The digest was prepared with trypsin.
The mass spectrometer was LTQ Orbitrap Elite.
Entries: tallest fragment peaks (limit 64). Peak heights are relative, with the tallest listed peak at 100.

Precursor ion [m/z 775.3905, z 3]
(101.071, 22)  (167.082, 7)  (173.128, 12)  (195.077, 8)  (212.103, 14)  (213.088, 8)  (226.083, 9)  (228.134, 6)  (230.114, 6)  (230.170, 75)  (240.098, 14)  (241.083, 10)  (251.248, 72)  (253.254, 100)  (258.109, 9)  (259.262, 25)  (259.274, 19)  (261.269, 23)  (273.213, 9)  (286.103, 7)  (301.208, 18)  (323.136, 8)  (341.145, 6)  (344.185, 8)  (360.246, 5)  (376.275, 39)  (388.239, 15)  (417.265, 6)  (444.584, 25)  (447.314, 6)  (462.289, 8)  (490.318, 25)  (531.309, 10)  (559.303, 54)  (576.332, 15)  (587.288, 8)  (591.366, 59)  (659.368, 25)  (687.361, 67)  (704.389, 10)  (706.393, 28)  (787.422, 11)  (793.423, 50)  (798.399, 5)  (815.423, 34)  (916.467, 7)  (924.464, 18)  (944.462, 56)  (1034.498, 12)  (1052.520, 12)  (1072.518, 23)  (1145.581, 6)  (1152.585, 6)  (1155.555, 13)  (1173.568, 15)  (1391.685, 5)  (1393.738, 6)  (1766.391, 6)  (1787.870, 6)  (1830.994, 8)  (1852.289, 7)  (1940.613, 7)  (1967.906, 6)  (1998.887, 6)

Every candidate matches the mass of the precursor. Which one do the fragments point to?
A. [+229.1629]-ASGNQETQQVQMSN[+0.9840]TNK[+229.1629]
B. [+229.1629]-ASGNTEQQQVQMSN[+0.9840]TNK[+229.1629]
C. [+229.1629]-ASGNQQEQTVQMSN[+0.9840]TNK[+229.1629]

The answer is C, [+229.1629]-ASGNQQEQTVQMSN[+0.9840]TNK[+229.1629]. Matched fragment ions of the b and y series: 12 for A, 11 for B and 15 for C.

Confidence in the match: 0.99
Peak labels: 376.275 y_1; 490.318 y_2; 591.366 y_3; 706.393 y_4; 793.423 y_5; 924.464 y_6; 1052.520 y_7; 301.208 b_1; 388.239 b_2; 559.303 b_4; 687.361 b_5; 815.423 b_6; 944.462 b_7; 1072.518 b_8; 1173.568 b_9; 798.399 b_6-NH3; 1155.555 b_9-H2O; 273.213 a_1; 360.246 a_2; 417.265 a_3; 531.309 a_4; 659.368 a_5; 787.422 a_6; 916.467 a_7; 212.103 int QT-H2O; 228.134 int VQ; 230.114 int QT; 240.098 int QE-H2O; 258.109 int QE; 101.071 imm Q; 230.170 intact tag